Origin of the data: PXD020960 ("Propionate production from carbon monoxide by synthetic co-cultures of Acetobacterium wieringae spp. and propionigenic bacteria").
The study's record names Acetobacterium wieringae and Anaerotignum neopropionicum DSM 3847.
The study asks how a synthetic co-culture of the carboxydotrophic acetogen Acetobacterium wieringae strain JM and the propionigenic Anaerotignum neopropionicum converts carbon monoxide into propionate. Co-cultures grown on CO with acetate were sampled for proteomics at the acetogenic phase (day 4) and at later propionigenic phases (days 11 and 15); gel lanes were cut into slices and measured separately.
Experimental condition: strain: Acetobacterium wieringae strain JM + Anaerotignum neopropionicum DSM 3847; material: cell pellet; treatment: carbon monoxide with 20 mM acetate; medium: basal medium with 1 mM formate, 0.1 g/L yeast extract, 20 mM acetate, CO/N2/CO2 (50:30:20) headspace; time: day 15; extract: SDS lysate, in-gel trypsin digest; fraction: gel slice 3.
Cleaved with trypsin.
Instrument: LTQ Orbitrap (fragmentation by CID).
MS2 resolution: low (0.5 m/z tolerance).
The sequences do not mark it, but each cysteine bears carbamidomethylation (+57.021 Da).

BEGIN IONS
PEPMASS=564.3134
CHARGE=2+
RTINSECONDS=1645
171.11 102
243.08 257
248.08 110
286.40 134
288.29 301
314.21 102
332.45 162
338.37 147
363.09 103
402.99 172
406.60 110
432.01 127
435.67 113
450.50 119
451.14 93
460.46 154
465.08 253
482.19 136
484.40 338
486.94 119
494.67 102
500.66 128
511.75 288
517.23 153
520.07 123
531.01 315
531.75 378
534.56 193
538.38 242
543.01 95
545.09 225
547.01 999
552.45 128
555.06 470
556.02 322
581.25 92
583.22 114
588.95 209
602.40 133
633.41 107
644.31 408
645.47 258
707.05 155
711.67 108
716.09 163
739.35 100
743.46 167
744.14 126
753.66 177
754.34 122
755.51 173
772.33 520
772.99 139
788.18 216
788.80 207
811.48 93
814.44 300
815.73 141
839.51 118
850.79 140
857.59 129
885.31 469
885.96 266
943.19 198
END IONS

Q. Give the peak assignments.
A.
- 772.33: y6
- 555.06: prec-18^2
- 885.31: y7
- 644.31: y5
- 484.40: b4
- 531.01: y4
- 243.08: b2
- 839.51: b7

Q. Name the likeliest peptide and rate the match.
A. NQLQLELNR
P(correct): 0.98
Lower-ranked matches: none

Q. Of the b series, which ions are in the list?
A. b2, b4 and b7.

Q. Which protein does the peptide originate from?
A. Clostridial hydrophobic W (FXB42_07820, A0A5D0WNU2, Acetobacterium wieringae), residues 800 to 808.

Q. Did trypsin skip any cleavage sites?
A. None.